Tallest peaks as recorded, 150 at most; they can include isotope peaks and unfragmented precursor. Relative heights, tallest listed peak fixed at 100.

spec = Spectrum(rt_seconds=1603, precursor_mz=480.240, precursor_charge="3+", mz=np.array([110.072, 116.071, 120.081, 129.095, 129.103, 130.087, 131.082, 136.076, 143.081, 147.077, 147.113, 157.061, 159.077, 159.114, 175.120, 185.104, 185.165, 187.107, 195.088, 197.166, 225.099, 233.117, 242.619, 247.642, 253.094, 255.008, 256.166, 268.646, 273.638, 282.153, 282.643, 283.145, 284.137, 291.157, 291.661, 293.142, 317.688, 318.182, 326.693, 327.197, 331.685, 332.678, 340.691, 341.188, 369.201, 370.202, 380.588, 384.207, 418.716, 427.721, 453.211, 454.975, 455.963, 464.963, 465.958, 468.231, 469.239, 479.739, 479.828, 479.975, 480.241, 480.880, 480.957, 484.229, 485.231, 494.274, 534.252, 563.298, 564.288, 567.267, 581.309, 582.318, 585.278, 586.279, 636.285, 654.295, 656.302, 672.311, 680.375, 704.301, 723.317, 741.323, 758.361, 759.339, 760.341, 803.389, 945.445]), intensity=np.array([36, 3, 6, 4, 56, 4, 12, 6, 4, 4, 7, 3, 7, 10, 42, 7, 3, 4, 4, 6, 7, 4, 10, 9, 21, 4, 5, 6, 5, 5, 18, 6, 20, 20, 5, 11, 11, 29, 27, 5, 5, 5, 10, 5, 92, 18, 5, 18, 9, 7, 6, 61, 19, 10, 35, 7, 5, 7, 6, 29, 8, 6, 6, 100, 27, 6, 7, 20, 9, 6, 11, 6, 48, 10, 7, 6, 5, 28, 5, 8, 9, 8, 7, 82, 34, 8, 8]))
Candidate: KLDHSVSSTN[Deamidated]GHR (secure, 99%)
PTMs: deamidation on N10; Molecular formula: C58H95N21O22; Monoisotopic mass: 1437.6961 Da; Share of listed intensity explained: 63%; Bonds covered: 8 of 12; Source protein: E3 ubiquitin-protein ligase COP1 (COP1, Q8NHY2); Residues: 206-218
Peaks accounted for: {"110.072": "imm. H", "159.114": "int(SV-CO)", "175.120": "y1", "185.104": "y3 2+", "187.107": "int(SV)", "195.088": "int(GH)", "225.099": "int(HS)", "242.619": "y4 2+", "247.642": "b4 2+", "253.094": "int(DH)", "282.153": "b5-H2O 2+", "282.643": "b5-NH3 2+", "283.145": "b5-NH3 2+ M+1", "284.137": "y5-H2O 2+", "291.157": "b5 2+", "291.661": "b5 2+ M+1", "293.142": "y5 2+", "331.685": "b6-H2O 2+", "340.691": "b6 2+", "369.201": "y3", "370.202": "y3 M+1", "384.207": "b7 2+", "418.716": "b8-H2O 2+", "427.721": "b8 2+", "453.211": "int(LDHS)", "480.241": "precursor 3+", "484.229": "y4", "485.231": "y4 M+1", "494.274": "b4", "563.298": "b5-H2O", "564.288": "b5-NH3", "567.267": "y5-H2O", "581.309": "b5", "582.318": "b5 M+1", "585.278": "y5", "586.279": "y5 M+1", "654.295": "y6-H2O", "672.311": "y6", "680.375": "b6", "741.323": "y7-H2O", "759.339": "y7", "760.341": "y7 M+1", "945.445": "y9"}

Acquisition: This one is from Homo sapiens. Fragmentation | HCD.